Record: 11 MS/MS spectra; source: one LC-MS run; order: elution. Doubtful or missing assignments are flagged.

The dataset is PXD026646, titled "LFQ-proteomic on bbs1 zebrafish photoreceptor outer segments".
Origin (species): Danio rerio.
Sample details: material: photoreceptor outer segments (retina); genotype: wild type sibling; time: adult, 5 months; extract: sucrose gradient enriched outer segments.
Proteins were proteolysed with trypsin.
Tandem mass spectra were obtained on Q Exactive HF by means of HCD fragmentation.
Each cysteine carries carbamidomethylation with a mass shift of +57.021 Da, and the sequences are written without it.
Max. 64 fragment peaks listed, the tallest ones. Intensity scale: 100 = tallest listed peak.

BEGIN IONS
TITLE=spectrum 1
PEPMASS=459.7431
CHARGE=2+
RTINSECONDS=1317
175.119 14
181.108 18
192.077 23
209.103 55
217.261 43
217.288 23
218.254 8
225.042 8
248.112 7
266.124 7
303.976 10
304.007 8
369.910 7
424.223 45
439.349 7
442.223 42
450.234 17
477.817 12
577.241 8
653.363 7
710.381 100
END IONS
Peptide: AHGYTLTR
How sure: fairly high, 85%
Mods: none | Theoretical neutral mass: 917.4719 Da | Order not shown by the fragments: Y4-T7
Annotated peaks: y1 at 175.119 | a2 at 181.108 | b2 at 209.103 | b3-18 at 248.112 | b3 at 266.124 | y7^2 at 424.223 | y5 at 653.363 | y6 at 710.381

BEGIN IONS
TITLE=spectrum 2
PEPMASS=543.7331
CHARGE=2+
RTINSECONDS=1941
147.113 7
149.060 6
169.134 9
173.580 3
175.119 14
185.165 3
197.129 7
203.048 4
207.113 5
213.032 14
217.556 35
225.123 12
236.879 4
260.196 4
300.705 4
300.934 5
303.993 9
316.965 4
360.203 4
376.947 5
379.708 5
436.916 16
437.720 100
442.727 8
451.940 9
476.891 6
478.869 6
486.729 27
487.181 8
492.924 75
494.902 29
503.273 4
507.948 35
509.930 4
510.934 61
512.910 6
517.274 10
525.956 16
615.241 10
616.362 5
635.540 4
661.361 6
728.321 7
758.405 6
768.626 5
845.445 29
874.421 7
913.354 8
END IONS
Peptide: unidentified

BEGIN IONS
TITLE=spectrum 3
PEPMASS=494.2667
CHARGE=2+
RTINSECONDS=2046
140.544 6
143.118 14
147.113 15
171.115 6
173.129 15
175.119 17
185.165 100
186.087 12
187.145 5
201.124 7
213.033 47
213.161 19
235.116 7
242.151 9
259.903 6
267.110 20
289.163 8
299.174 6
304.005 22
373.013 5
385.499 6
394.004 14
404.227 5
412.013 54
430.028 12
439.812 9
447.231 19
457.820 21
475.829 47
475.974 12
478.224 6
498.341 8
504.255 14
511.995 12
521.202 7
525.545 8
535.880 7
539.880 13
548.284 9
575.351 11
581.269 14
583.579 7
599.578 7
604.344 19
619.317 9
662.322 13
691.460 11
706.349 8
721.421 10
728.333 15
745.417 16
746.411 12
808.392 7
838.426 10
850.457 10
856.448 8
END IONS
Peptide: HETAAAFLK
How sure: medium, 75%
Annotated peaks: y1 at 147.113 | b2 at 267.110 | b6 at 581.269 | y7 at 721.421 | b7 at 728.333 | y8 at 850.457

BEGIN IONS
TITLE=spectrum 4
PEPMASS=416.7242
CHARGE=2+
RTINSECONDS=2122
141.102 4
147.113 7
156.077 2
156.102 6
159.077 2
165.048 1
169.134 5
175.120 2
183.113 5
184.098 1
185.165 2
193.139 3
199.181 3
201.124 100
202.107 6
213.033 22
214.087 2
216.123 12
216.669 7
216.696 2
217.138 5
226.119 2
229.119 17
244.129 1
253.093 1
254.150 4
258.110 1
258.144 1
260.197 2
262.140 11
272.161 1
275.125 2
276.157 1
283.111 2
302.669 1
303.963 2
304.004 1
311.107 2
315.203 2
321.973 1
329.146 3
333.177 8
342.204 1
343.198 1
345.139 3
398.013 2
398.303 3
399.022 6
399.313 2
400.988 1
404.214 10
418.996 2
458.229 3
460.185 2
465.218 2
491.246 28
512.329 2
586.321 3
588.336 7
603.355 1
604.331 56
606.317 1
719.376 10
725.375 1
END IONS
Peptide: DILSAADK
How sure: fairly high, 95%
Mods: none | Theoretical neutral mass: 831.4338 Da | Order not shown by the fragments: D1-I2
Annotated peaks: y1 at 147.113 | internal SA at 159.077 | a2 at 201.124 | b2 at 229.119 | y2-18 at 244.129 | internal LSA-18 at 254.150 | internal AAD at 258.110 | y2 at 262.140 | internal LSA at 272.161 | y6^2 at 302.669 | y3 at 333.177 | b3 at 342.204 | internal LSAA at 343.198 | internal SAAD at 345.139 | y4 at 404.214 | y5 at 491.246 | y6-18 at 586.321 | y6 at 604.331

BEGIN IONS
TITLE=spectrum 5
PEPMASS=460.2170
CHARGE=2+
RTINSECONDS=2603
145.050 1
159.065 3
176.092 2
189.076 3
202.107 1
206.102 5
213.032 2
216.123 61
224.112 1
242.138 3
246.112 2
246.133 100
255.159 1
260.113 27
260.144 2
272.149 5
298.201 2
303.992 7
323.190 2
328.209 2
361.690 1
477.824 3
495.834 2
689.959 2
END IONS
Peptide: none found

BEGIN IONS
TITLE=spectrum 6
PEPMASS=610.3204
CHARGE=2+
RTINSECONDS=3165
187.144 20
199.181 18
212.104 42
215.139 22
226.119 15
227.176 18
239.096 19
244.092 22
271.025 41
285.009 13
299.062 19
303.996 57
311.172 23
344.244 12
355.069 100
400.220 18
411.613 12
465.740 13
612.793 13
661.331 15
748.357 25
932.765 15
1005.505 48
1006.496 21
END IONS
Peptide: LTGSLSGWSSPK
How sure: medium, 80%
Annotated peaks: a2 at 187.144 | b2 at 215.139 | y4-18 at 400.220 | y9-18^2 at 465.740 | y6 at 661.331 | y7 at 748.357 | y10 at 1005.505

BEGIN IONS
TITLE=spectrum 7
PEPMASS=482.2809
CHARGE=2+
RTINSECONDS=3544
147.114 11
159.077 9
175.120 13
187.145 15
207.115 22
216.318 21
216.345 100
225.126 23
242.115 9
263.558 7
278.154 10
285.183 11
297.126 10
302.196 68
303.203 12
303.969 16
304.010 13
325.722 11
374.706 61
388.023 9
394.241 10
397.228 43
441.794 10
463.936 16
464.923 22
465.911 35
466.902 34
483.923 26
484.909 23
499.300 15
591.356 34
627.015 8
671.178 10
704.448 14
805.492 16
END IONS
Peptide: GTTITLVMK
How sure: fairly high, 90%
Mods: none | Theoretical neutral mass: 962.5471 Da | Order not shown by the fragments: G1-T2, T5-V7
Annotated peaks: y1 at 147.114 | b2 at 159.077 | b3-18 at 242.115 | y2 at 278.154 | y7-18^2 at 394.241 | y5 at 591.356 | y6 at 704.448 | y7 at 805.492

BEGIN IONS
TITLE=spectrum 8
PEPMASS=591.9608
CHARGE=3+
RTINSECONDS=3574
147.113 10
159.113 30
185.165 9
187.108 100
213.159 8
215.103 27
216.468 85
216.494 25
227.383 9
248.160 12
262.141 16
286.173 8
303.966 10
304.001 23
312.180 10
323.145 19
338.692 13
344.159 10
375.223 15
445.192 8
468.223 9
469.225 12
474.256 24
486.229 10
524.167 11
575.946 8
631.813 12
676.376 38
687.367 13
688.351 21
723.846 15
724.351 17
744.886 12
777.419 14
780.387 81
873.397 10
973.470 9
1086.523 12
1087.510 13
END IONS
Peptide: DVLERFPDDVNPETK
How sure: fairly high, 90%
Mods: none | Theoretical neutral mass: 1772.8581 Da | Order not shown by the fragments: D1-V2, E4-D9, V10-N11, P12-E13
Annotated peaks: y1 at 147.113 | a2 at 187.108 | b2 at 215.103 | y2 at 248.160 | y4 at 474.256 | y6 at 687.367 | y12^2 at 723.846 | y12^2 iso1 at 724.351 | y13^2 at 780.387 | b9 at 1087.510

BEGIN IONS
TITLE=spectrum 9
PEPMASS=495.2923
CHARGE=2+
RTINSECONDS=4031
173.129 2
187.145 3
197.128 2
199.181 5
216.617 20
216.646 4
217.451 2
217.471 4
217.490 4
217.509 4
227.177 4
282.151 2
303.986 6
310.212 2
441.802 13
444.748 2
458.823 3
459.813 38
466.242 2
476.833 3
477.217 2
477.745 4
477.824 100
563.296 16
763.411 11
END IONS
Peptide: ILTVPFSGR
How sure: medium, 65%
Annotated peaks: a2 at 199.181 | b2 at 227.177 | y5^2 at 282.151 | b3-18 at 310.212 | y4 at 466.242 | y5 at 563.296 | y7 at 763.411

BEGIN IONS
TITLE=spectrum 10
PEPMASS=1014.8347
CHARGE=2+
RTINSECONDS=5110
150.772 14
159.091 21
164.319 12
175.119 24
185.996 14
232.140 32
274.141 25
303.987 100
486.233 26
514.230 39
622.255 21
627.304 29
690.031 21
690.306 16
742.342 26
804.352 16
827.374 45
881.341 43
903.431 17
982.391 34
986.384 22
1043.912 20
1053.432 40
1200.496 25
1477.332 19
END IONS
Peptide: unidentified

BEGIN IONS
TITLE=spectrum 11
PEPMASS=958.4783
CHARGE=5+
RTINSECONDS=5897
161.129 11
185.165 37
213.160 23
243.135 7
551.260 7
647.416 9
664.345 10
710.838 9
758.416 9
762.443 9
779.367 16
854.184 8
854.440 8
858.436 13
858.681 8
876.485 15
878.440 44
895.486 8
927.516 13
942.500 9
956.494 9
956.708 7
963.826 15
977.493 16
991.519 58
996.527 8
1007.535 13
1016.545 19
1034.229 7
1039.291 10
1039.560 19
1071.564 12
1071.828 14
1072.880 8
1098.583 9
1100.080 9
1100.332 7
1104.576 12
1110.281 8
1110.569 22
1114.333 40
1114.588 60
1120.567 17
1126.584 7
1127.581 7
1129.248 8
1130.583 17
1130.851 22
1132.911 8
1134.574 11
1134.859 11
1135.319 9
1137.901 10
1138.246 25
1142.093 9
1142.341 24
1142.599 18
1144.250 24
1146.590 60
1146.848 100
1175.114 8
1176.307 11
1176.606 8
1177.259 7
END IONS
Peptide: not identified